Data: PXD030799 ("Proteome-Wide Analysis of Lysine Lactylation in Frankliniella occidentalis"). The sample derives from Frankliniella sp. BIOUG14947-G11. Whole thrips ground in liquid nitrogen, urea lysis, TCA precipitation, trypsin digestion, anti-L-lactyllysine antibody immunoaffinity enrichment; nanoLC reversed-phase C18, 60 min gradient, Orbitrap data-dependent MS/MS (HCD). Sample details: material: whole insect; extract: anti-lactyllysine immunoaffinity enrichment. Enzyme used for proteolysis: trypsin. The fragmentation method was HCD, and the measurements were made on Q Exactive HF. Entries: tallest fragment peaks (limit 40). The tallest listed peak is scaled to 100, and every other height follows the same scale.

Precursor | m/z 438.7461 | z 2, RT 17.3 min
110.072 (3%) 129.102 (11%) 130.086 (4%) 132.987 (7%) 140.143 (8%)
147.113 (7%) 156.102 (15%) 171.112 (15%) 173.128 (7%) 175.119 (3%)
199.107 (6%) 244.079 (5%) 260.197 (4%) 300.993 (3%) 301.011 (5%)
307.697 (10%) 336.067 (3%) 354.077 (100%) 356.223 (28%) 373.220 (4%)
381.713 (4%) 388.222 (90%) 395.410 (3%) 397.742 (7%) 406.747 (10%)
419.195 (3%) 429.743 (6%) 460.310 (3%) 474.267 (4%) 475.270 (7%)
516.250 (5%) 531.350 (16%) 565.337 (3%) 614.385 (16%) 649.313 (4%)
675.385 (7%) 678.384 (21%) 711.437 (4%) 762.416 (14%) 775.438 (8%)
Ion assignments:
- 147.113: y1 +K
- 260.197: y2 +L
- 460.310: y3 +K(+72.02)
- 531.350: y4 +A
- 678.384: y5 +M(+15.99)
- 775.438: y6 +P
- 388.222: y6 2+
- 199.107: b2 +TP
- 129.102: y1-H2O
- 130.086: y1-NH3
- 614.385: y5-CH4SO
- 711.437: y6-CH4SO
- 356.223: y6-CH4SO 2+
- 171.112: a2
- 406.747: p-CH4SO 2+
- 429.743: p-H2O 2+
- 419.195: int. M(+15.99)AK(+72.02)
- 516.250: int. PM(+15.99)AK(+72.02)
Possible identities:
  TPM(+15.99)AK(+72.02)LK | probable
Modified residues: oxidation on M3 and lactylation on K5
Calculated monoisotopic mass: 875.4786 Da
Mass error: -1.1 ppm
Share of listed intensity explained: 53%
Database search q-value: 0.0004
Neutral mass: 875.478 Da